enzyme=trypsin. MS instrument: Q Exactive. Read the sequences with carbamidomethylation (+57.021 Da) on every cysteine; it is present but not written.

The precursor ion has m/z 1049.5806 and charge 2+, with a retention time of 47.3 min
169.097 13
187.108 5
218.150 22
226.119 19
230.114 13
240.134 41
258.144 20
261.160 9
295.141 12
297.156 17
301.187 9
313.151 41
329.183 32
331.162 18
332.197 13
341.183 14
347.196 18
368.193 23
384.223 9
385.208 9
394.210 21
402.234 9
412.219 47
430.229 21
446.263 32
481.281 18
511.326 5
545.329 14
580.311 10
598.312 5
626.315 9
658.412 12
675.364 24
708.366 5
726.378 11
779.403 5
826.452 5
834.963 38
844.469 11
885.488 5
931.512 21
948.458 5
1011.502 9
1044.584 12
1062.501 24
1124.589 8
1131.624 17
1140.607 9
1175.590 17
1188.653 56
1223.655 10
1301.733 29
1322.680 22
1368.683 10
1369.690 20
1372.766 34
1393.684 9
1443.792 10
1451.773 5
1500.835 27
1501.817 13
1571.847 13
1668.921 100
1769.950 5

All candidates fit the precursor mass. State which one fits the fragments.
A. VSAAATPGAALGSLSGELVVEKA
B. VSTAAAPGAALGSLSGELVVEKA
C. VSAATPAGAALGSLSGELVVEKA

Candidate C, VSAATPAGAALGSLSGELVVEKA. In terms of matched b and y ions, the counts are 21 for A, 20 for B and 25 for C.

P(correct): 0.99
Annotation:
169.10	b2-H2O
187.11	b2
218.15	y2
226.12	internal-PAG
230.11	internal-SAA
240.13	b3-H2O
258.14	b3
297.16	internal-PAGA
301.19	a4
329.18	b4
331.16	internal-SAAT
341.18	internal-AATP
347.20	y3
368.19	internal-PAGAA
402.23	a5
412.22	b5-H2O
430.23	b5
446.26	y4
481.28	internal-PAGAAL
545.33	y5
580.31	b7-H2O
598.31	b7
658.41	y6
708.37	b9-H2O
726.38	b9
779.40	b10-H2O
834.96	y18++
844.47	y8
885.49	y19++
931.51	y9
1044.58	y10
1131.62	y11
1188.65	y12
1301.73	y13
1372.77	y14
1443.79	y15
1500.84	y16
1571.85	y17
1668.92	y18
1769.95	y19